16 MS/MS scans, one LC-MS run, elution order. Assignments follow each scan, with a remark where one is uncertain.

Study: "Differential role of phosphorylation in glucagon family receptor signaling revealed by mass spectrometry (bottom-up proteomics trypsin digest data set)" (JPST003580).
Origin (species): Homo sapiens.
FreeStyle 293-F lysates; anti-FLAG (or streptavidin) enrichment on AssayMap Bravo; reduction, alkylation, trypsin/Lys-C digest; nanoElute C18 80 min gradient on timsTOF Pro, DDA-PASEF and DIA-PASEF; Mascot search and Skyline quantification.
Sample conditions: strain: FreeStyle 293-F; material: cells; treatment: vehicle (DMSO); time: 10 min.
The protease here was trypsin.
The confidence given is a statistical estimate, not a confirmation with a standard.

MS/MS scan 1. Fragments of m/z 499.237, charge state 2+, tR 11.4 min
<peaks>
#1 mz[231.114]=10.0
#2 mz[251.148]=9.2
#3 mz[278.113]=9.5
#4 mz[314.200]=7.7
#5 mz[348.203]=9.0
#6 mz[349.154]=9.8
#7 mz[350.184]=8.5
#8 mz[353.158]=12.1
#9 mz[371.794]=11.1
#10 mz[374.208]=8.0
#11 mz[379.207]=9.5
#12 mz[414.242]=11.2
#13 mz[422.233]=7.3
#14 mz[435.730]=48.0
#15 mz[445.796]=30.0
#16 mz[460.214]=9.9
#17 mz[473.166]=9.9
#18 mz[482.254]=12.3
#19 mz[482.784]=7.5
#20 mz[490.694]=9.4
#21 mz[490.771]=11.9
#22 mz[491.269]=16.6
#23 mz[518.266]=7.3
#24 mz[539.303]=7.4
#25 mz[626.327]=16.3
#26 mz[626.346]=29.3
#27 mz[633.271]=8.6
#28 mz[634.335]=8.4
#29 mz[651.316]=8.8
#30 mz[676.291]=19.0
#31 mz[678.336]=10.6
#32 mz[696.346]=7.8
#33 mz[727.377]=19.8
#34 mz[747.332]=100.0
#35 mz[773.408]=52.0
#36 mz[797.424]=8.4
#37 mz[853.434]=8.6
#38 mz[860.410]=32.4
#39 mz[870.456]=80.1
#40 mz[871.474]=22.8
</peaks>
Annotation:
b2: 251.148
b6: 651.316
y5: 676.291
y6: 747.332
y7: 860.410
Suggested sequence: HIAEEAD[Carbamidomethyl]R
Match confidence: very low, 35%
Close rivals: HIAEE[Carbamidomethyl]ADR [very low, 15%]; HIAE[Carbamidomethyl]EADR [very low, 15%]

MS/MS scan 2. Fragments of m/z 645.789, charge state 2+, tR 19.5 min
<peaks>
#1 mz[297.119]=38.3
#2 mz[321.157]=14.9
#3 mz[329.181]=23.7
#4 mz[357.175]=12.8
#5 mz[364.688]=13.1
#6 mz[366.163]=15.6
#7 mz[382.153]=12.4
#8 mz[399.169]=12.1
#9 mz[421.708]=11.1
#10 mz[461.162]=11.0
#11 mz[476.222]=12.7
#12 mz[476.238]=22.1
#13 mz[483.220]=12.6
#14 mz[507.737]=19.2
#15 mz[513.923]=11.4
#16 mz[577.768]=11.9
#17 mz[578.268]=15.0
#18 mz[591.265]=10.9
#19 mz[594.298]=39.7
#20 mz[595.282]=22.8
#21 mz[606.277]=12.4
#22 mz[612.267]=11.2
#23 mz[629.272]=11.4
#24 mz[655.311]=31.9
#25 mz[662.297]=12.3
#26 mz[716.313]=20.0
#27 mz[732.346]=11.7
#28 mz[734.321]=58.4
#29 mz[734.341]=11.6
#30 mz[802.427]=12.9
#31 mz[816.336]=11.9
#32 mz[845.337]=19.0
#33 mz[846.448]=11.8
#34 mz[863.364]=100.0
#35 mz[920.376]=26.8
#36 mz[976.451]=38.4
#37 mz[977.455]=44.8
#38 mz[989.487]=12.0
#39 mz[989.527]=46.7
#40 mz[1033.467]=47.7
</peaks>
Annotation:
b2-H2O: 297.119
y3-H2O: 329.181
y4: 476.238
y6-H2O: 716.313
y6: 734.321
y7-H2O: 845.337
y7: 863.364
y8: 976.451
y8 isotope: 977.455
Suggested sequence: [Carbamidomethyl]-EQLEEEEEAK
Match confidence: very low, 30%
Close rivals: E[Carbamidomethyl]QLEEEEEAK [very low, 10%]

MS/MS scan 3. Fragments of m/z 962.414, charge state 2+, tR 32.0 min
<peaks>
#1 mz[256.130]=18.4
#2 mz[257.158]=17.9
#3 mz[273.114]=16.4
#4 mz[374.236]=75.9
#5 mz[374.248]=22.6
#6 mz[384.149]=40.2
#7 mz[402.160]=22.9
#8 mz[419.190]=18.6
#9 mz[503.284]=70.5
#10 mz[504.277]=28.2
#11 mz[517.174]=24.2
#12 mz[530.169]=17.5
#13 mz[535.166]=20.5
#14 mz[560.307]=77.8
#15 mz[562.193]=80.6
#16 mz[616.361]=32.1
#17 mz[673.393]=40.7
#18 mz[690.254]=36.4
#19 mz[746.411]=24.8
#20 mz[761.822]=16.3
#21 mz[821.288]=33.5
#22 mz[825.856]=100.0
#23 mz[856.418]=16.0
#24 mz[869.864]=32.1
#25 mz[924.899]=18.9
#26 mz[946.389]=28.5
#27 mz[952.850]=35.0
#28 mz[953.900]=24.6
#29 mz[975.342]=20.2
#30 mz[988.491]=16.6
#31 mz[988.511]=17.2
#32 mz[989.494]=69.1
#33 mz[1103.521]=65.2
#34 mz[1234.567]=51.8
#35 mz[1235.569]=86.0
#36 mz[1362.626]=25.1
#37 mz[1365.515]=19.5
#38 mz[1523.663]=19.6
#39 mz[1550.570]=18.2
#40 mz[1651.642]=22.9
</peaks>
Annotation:
y2-H2O: 257.158
y3: 374.236
b4-H2O: 384.149
b4: 402.160
y4: 503.284
int C[Carbamidomethyl]QMD: 535.166
b5: 562.193
y5: 616.361
b6: 690.254
y12++: 761.822
b7: 821.288
y13++: 825.856
p-NH3++: 953.900
b9-H2O: 975.342
y8: 988.491
y9: 1103.521
y10: 1234.567
y11: 1362.626
b13: 1550.570
Suggested sequence: DASQC[Carbamidomethyl]QMDGEE[Carbamidomethyl]IEVQK
Match confidence: very low, 30%
Close rivals: DASQC[Carbamidomethyl]QMDGE[Carbamidomethyl]EIEVQK [very low, 25%]; DASQC[Carbamidomethyl]QMDGEEIE[Carbamidomethyl]VQK [very low, 15%]

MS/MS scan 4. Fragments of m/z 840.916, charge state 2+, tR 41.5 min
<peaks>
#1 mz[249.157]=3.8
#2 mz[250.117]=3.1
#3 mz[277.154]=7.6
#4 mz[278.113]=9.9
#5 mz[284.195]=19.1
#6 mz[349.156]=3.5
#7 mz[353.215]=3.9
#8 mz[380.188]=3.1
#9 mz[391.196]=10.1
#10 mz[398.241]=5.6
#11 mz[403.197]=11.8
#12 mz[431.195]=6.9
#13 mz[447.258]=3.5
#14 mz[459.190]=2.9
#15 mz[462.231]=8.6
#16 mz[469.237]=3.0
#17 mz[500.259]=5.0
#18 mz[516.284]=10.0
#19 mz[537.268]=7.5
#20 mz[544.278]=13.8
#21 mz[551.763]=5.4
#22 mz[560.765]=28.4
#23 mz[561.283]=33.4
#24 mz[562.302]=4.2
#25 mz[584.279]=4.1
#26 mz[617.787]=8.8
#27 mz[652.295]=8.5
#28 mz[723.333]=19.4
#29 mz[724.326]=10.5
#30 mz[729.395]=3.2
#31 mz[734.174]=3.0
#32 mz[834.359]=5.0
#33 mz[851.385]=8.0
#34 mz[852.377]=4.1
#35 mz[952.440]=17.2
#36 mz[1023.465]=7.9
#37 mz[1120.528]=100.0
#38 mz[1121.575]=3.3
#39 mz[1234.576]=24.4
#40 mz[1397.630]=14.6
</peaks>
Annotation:
int IY-CO: 249.157
int YN-CO: 250.117
int IY: 277.154
int YN: 278.113
b3: 284.195
int IYN: 391.196
b4: 447.258
int PATQA: 469.237
y4: 537.268
b5-NH3: 544.278
y10-H2O++: 551.763
y10++: 560.765
y11++: 617.787
y5: 652.295
y6: 723.333
b7: 729.395
y7-NH3: 834.359
y7: 851.385
y8: 952.440
y9: 1023.465
y10: 1120.528
y11: 1234.576
y12: 1397.630
Suggested sequence: AVIYNPATQADW[Dioxidation]TAK
Match confidence: fairly high, 85%
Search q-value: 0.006 | Protein: Myosin-10 (MYH10, P35580)

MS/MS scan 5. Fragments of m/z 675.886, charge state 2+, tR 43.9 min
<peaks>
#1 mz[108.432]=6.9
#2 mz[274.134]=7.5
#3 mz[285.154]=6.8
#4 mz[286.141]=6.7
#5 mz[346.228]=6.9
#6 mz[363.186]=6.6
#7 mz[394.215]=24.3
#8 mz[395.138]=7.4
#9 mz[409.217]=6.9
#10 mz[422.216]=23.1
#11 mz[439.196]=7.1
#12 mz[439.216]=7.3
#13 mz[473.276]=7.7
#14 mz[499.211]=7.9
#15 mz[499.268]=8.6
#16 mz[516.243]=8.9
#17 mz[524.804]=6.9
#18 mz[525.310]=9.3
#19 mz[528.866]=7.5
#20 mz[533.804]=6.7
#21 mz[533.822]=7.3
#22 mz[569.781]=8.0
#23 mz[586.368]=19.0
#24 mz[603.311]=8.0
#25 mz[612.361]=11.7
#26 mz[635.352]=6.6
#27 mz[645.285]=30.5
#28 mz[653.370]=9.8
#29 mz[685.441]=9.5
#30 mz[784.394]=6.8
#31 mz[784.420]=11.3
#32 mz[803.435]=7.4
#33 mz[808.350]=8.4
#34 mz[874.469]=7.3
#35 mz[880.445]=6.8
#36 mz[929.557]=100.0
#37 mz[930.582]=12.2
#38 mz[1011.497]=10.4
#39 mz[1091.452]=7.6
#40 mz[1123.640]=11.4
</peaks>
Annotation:
b3: 285.154
b4: 422.216
y4: 473.276
y9++: 533.804
y5: 586.368
y6: 685.441
y8: 929.557
y10: 1123.640
Suggested sequence: [Carbamidomethyl]-AVGHPFVIQLGR
Match confidence: medium, 70%

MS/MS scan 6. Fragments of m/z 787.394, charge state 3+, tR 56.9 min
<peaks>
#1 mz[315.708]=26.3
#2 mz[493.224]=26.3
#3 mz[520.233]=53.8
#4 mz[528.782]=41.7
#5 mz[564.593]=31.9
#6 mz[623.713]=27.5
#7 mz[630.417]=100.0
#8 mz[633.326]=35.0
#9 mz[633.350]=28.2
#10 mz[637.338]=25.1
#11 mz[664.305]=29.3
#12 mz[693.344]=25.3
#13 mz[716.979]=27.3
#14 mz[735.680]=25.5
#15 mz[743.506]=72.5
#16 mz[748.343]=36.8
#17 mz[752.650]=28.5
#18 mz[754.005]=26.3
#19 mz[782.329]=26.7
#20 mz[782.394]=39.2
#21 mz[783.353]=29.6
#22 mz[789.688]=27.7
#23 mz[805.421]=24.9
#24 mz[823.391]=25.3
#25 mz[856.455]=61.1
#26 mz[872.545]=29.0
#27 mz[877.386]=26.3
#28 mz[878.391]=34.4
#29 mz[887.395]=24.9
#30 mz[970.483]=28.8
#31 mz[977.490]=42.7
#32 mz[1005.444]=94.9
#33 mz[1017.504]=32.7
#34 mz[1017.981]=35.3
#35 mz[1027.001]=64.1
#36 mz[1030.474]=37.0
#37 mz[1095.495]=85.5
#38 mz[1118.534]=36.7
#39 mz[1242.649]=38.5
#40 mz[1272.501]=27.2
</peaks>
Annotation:
y4: 520.233
b9++: 528.782
y5: 633.326
y6: 748.343
b7: 856.455
y7: 877.386
y8: 1005.444
y9: 1118.534
b10: 1242.649
Suggested sequence: IRELESQISE[Carbamidomethyl]LQEDLESER
Match confidence: low, 40%

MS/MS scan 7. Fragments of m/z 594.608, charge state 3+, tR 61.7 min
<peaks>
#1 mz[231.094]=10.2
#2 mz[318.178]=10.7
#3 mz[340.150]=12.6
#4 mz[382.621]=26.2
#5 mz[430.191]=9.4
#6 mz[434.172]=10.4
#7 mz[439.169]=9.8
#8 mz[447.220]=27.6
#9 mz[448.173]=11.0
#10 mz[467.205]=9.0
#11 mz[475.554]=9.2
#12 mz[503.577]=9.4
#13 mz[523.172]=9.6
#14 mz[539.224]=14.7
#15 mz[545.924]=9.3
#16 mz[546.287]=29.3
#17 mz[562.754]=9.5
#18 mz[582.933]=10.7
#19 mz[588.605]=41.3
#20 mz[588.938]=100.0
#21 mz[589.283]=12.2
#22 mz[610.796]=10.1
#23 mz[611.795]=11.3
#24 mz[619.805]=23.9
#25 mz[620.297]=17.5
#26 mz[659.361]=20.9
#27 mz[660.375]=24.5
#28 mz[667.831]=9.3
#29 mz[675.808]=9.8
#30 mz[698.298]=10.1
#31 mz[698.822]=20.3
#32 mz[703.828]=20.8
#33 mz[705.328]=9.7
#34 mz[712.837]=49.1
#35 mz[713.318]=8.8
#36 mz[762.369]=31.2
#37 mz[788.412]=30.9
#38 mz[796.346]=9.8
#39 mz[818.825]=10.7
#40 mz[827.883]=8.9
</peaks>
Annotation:
a2: 231.094
y3: 318.178
b3-H2O: 340.150
y4-NH3: 430.191
y4: 447.220
y5: 546.287
p-H2O+++: 588.605
p-NH3+++: 588.938
y11-H2O++: 610.796
y11++: 619.805
y6: 659.361
y12-NH3++: 675.808
y13-H2O++: 703.828
y13++: 712.837
y14++: 762.369
y7: 788.412
Suggested sequence: EEVGEEAIVELVENGK + a calcium ion in place of two protons (+37.947 Da) (site open)
Match confidence: fairly high, 90%
Protein: Myosin-9 (MYH9, P35579)

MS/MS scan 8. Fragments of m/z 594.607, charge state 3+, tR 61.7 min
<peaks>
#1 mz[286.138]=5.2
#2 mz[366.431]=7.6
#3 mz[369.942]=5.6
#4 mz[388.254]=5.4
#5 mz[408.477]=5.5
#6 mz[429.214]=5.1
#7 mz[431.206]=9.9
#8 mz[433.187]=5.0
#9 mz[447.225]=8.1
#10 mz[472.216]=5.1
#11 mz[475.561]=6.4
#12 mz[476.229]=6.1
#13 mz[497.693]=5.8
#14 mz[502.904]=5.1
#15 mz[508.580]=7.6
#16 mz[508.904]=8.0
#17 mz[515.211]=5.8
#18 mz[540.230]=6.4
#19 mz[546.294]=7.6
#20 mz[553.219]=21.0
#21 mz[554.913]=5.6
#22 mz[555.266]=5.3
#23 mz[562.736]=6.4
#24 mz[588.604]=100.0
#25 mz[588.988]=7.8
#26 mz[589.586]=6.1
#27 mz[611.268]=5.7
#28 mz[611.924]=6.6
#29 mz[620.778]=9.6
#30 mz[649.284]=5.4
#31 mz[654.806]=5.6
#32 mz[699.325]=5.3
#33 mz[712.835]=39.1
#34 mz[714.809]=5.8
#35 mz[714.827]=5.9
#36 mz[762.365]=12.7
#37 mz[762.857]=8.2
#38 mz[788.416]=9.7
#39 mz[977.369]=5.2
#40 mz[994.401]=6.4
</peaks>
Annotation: no assignments
Suggested sequence: unassigned

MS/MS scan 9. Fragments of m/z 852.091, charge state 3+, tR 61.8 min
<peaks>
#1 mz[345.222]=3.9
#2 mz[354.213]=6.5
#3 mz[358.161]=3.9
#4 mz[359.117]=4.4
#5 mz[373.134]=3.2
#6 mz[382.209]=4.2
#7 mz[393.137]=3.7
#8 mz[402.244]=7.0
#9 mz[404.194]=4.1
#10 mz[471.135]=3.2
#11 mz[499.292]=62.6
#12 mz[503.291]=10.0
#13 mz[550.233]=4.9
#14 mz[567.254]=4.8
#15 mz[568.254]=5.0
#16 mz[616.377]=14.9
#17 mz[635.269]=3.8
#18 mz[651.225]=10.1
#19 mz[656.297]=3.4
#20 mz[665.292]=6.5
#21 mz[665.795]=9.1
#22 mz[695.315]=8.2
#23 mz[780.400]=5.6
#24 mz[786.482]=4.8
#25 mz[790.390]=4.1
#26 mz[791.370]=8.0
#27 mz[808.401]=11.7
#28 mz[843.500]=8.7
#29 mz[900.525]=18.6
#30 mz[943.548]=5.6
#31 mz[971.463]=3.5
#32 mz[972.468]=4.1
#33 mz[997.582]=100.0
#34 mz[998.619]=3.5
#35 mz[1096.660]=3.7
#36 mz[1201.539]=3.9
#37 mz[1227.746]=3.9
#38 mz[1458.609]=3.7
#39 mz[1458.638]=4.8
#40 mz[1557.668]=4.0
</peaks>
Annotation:
y3: 345.222
int EEV: 358.161
int DNE: 359.117
int NEE: 373.134
int PGGGI: 382.209
int YDN: 393.137
y4: 402.244
b4: 404.194
y11++: 499.292
y5: 503.291
b5-NH3: 550.233
b5: 567.254
y6: 616.377
b6: 695.315
a7: 780.400
y8: 786.482
b7-H2O: 790.390
b7-NH3: 791.370
b7: 808.401
y9: 843.500
y10: 900.525
b8: 971.463
b8 isotope: 972.468
y11: 997.582
y12: 1096.660
b12: 1458.609
b13: 1557.668
Suggested sequence: QFAGYQLYDNEEVPGGGIITGIGR
Match confidence: high, 99%
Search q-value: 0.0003 | Protein: Methylcrotonoyl-CoA carboxylase beta chain, mitochondrial (MCCC2, Q9HCC0)

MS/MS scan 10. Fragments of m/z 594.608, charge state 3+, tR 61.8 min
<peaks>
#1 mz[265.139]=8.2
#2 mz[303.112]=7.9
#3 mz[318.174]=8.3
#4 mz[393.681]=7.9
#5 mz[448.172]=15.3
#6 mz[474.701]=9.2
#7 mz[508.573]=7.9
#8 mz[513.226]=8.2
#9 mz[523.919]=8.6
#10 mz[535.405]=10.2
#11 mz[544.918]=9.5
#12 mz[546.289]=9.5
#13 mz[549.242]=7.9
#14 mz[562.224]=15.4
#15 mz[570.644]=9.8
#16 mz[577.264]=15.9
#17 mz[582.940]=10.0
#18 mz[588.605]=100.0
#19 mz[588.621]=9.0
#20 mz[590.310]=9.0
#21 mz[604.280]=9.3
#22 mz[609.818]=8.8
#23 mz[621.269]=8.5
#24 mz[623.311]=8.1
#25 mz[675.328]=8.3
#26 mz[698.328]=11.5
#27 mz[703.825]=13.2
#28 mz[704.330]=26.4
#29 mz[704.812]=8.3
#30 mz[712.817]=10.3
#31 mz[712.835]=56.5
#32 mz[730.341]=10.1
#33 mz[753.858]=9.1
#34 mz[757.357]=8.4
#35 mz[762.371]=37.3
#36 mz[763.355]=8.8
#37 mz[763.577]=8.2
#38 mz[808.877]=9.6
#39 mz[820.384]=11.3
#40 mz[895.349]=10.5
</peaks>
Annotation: no assignments
Suggested sequence: unidentified

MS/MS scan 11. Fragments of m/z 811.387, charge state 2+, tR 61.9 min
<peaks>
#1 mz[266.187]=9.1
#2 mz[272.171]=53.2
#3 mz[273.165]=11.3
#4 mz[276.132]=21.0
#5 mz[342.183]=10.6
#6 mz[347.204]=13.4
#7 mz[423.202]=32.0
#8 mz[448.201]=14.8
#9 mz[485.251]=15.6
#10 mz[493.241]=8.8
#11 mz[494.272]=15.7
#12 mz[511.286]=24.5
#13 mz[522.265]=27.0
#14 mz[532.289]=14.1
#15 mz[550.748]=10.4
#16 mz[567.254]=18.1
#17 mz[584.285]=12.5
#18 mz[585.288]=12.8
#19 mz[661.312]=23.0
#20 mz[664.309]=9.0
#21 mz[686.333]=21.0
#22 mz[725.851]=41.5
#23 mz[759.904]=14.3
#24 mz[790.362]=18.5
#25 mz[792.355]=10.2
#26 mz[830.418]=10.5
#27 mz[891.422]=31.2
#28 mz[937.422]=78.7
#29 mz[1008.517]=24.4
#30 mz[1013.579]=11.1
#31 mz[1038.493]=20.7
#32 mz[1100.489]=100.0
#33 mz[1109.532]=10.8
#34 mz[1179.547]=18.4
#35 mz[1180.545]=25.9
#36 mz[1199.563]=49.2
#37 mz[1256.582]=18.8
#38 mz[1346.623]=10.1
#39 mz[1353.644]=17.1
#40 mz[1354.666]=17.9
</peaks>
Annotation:
b3: 276.132
b4: 423.202
y4: 448.201
a5: 494.272
b5: 522.265
y9++: 550.748
y6: 661.312
y7: 790.362
y8: 937.422
y9: 1100.489
y10: 1199.563
y11: 1346.623
Suggested sequence: GFAFVYFENVDDAK
Match confidence: fairly high, 85%

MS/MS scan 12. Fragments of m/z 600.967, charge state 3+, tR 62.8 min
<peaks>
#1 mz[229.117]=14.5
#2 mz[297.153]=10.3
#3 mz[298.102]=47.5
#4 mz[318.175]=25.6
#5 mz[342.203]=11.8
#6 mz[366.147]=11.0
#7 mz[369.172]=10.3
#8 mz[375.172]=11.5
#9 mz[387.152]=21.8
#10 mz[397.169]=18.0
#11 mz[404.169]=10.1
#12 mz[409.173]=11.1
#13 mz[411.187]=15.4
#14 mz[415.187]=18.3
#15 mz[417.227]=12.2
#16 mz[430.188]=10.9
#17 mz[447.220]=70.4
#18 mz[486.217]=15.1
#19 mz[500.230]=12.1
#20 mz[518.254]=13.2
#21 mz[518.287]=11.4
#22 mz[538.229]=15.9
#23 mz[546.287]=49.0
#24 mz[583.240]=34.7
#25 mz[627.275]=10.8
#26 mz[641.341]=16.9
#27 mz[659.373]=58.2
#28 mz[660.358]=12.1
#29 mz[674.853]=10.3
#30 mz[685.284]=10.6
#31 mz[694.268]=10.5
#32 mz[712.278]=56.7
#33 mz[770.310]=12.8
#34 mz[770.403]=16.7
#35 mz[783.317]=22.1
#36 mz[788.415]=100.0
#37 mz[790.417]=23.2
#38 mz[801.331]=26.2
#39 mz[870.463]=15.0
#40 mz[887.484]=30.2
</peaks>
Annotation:
int EV: 229.117
b2-H2O: 298.102
y3: 318.175
int IVE: 342.203
int GEEA: 387.152
b3-H2O: 397.169
b3: 415.187
y4-NH3: 430.188
y4: 447.220
y5: 546.287
b5-H2O: 583.240
y6: 659.373
b6-H2O: 712.278
y7-H2O: 770.403
b7-H2O: 783.317
y7: 788.415
b7: 801.331
y8-NH3: 870.463
y8: 887.484
Suggested sequence: [Carbamidomethyl]-EEVGEEAIVELVENGK
Match confidence: low, 55%
Close rivals: EE[Carbamidomethyl]VGEEAIVELVENGK [very low, 10%]; E[Carbamidomethyl]EVGEEAIVELVENGK [very low, 10%]

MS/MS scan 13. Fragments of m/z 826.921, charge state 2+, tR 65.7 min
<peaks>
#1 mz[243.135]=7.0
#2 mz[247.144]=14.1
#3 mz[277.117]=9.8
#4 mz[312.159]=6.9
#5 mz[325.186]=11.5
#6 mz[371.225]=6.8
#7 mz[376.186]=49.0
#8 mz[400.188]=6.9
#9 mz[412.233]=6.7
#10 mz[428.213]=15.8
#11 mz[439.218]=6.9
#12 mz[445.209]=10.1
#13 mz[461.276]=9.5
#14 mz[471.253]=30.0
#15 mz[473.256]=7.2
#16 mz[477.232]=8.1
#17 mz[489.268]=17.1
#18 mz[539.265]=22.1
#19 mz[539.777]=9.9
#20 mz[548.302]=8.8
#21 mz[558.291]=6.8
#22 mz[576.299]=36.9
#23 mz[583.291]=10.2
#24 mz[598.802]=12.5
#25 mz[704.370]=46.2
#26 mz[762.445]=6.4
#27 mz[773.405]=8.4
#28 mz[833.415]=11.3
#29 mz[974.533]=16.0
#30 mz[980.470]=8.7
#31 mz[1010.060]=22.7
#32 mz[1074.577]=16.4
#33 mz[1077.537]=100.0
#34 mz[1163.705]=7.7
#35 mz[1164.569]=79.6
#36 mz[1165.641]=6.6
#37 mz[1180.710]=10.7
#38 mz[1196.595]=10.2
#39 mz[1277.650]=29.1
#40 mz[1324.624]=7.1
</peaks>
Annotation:
int EI: 243.135
b2: 247.144
int FE: 277.117
b3: 376.186
a4: 461.276
b4-H2O: 471.253
int FEIS: 477.232
b4: 489.268
y8++: 539.265
b5-H2O: 558.291
b5: 576.299
y5: 704.370
y6: 833.415
y7: 980.470
y8: 1077.537
y9: 1164.569
y10: 1277.650
Suggested sequence: VFEISPFEPW[Dioxidation]ITR
Match confidence: fairly high, 85%
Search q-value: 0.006 | Protein: NADH dehydrogenase [ubiquinone] 1 alpha subcomplex subunit 9, mitochondrial (NDUFA9, Q16795)

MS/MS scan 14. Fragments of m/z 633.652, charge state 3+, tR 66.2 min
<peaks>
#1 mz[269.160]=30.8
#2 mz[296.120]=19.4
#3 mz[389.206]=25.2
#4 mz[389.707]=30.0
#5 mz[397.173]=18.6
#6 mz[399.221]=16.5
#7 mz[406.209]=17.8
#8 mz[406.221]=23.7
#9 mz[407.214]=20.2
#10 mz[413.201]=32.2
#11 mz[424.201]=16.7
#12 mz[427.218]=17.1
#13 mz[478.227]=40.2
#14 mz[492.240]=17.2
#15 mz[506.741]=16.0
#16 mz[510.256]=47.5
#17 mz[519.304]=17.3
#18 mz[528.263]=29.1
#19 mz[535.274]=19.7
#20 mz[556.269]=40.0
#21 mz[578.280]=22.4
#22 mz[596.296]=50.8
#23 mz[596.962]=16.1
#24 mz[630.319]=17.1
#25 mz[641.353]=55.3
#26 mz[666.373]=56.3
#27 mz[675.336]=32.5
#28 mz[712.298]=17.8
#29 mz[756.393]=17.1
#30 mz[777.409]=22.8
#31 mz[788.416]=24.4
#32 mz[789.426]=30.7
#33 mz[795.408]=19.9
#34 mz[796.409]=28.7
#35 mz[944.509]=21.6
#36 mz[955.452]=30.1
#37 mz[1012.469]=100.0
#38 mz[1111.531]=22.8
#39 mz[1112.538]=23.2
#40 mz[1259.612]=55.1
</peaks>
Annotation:
y2: 269.160
y6-H2O++: 389.206
a4: 399.221
y3: 406.221
b4: 427.218
y7++: 478.227
y8++: 506.741
b5-H2O: 510.256
y4: 519.304
b5: 528.263
int FLHH: 535.274
y9++: 556.269
b6: 641.353
y5: 666.373
int PSETIF: 675.336
y6-H2O: 777.409
b7: 788.416
y6: 795.408
b9: 944.509
y7: 955.452
y8: 1012.469
y9: 1111.531
y9 isotope: 1112.538
Suggested sequence: LPSETIFVGC[Carbamidomethyl]EFLHHL
Match confidence: high, 98%
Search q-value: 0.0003 | Protein: Gem-associated protein 4 (GEMIN4, P57678)

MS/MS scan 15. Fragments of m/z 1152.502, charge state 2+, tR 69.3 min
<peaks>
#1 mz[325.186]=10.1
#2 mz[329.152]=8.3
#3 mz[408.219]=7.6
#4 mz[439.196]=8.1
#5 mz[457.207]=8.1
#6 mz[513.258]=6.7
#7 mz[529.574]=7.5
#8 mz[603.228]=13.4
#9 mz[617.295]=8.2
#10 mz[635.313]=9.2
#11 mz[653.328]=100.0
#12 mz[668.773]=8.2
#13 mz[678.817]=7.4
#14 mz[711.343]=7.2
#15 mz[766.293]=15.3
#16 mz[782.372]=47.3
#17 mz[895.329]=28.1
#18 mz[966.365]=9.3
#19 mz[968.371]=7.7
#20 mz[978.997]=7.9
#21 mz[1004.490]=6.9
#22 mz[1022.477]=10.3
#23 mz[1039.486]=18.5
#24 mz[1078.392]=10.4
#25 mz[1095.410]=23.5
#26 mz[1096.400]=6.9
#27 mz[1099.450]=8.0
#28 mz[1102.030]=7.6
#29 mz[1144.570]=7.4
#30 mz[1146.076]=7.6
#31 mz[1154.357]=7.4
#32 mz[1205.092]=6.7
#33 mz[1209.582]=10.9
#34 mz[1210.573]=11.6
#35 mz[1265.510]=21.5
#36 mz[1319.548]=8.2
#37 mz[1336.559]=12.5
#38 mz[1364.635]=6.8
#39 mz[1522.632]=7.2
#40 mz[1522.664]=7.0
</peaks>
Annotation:
int PVQ: 325.186
y2: 329.152
y3-H2O: 439.196
y3: 457.207
b5: 603.228
y5: 653.328
b6: 766.293
y6: 782.372
b7: 895.329
b8: 966.365
y8: 1039.486
b9-NH3: 1078.392
b9: 1095.410
y10: 1209.582
b11: 1265.510
b12: 1336.559
b13: 1522.632
Suggested sequence: SEQEEYEAEGIAWEPVQYF
Match confidence: high, 99%
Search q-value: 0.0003 | Protein: Unconventional myosin-Ic (MYO1C, O00159)

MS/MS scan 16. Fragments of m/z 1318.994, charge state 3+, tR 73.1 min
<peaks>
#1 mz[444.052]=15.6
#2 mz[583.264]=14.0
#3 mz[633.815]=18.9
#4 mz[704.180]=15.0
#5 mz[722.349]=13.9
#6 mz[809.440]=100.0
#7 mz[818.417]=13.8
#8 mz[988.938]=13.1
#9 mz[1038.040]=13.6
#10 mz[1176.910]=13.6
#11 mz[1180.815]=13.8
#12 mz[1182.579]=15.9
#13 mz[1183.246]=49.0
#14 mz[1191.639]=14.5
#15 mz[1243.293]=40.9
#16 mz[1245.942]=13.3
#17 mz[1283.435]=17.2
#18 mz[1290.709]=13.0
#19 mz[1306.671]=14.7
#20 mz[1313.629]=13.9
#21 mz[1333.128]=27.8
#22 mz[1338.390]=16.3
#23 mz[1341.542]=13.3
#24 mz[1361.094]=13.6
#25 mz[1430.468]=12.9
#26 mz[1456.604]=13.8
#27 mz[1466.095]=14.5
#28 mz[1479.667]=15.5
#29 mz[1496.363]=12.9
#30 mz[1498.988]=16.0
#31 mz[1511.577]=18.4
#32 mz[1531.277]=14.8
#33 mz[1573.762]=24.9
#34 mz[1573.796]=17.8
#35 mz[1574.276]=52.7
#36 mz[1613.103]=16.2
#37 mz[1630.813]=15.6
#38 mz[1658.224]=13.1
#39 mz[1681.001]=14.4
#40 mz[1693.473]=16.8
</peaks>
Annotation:
b5: 583.264
b7: 809.440
b10: 1191.639
b11: 1290.709
y24++: 1333.128
y28++: 1573.762
y28++ isotope: 1574.276
Suggested sequence: LDPQELLPWVVPNNQGIAQEEALHLIDEMDLN[Deamidated]GDK
Match confidence: low, 40%
Close rivals: LDPQELLPWVVPNN[Deamidated]QGIAQEEALHLIDEMDLNGDK [very low, 5%]; LDPQELLPWVVPN[Deamidated]NQGIAQEEALHLIDEMDLNGDK [very low, 5%]